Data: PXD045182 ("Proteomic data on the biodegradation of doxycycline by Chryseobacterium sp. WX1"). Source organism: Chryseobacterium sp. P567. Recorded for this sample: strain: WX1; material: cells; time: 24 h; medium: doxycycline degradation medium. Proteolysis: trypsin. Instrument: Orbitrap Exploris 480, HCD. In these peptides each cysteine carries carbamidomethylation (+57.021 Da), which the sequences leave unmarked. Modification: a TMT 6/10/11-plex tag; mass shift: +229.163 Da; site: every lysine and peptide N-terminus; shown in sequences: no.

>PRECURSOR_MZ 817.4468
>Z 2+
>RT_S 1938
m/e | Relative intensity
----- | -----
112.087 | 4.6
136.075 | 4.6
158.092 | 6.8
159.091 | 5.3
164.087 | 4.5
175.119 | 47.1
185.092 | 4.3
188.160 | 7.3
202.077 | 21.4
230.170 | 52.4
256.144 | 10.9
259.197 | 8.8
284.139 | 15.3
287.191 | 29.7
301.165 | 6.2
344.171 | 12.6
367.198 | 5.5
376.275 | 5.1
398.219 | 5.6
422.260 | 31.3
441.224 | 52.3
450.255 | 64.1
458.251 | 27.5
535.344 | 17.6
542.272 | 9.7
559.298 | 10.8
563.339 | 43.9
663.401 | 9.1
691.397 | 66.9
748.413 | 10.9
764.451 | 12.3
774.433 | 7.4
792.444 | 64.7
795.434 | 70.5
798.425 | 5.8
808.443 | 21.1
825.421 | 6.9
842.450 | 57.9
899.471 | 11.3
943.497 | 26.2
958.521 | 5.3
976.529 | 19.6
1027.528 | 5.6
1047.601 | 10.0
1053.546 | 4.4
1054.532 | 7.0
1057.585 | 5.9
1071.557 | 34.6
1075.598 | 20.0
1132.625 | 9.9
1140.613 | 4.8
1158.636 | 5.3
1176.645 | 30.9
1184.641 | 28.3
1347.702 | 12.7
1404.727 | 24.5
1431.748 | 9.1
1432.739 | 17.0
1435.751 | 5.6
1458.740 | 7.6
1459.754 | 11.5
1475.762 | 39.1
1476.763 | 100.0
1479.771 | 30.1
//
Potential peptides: {"GYIQTPSVTPWR": "99%"}
Modifications: only the fixed ones
Cleavages seen: 9 of 11
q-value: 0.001
Peaks accounted for: y1+ at 175.12, y3+ at 458.25, y4+ at 559.30, y7+ at 842.45, y8+ at 943.50, y9+ at 1071.56, y10+ at 1184.64, y11+ at 1347.70, b1+ at 287.19, b2+ at 450.26, b3+ at 563.34, b4+ at 691.40, b5+ at 792.44, b7+ at 976.53, b8+ at 1075.60, b9+ at 1176.65, y1-NH3+ at 158.09, y2-NH3+ at 344.17, y3-NH3+ at 441.22, y4-NH3+ at 542.27, y7-NH3+ at 825.42, y9-H2O+ at 1053.55, y9-NH3+ at 1054.53, b5-H2O+ at 774.43, b7-H2O+ at 958.52, b8-H2O+ at 1057.59, b9-H2O+ at 1158.64, a1+ at 259.20, a2+ at 422.26, a3+ at 535.34, a4+ at 663.40, a5+ at 764.45, a8+ at 1047.60, precursor-H2O++ at 808.44, internal PS at 185.09, internal PW-CO at 256.14, internal PW at 284.14, imm. R-NH3 at 112.09, imm. Y at 136.08, imm. W at 159.09, cleaved tag at 230.17